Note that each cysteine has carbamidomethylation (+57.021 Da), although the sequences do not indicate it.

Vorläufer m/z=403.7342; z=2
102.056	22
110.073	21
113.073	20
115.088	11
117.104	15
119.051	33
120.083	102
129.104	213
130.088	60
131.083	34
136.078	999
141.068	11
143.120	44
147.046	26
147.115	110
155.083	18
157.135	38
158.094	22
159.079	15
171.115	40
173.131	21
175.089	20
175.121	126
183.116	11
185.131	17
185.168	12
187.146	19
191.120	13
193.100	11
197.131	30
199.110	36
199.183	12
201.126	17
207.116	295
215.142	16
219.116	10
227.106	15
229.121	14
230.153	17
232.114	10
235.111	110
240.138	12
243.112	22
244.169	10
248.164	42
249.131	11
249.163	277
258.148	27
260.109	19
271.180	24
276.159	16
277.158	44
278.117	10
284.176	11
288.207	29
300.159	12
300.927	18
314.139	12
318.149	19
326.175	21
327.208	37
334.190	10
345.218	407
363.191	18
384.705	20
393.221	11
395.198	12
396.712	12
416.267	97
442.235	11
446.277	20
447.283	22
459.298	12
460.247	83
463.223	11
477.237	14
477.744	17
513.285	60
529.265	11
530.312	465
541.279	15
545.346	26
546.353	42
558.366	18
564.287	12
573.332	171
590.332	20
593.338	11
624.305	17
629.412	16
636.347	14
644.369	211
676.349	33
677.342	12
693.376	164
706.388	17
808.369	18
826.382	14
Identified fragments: 175.121: y1 +R, 288.207: y2 +L, 416.267: y4 +GA, 530.312: y5 +N, 693.376: y6 +Y, 277.158: b2 +LY, 158.094: y1-NH3, 271.180: y2-NH3, 513.285: y5-NH3, 676.349: y6-NH3, 249.163: a2, 157.135: int. AL-CO, 185.131: int. AL, 243.112: int. NGA, 278.117: int. YN, 136.078: imm Y
Likeliest peptide: LYNGALR
Estimated confidence: 0.99
Mods: none | Monoisotopic mass: 805.4446 Da | Precursor mass error: +11.4 ppm | Explained intensity: 44% | Observed mass: 805.454 Da | Order not shown by the fragments: G4-A5
Apparently also in the isolation window: YAIDPTK/2 at m/z 404.22, with 147.115: y1, 235.111: b2, 248.164: y2, 345.218: y3, 460.247: y4, 463.223: b4, 573.332: y5, 644.369: y6

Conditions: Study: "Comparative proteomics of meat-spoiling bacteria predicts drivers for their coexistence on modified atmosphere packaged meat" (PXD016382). Sample conditions: material: bacterial cells; medium: meat simulation medium; time: exponential growth phase. Digested with trypsin. The instrument in this experiment was Q Exactive HF-X; ions were fragmented by HCD.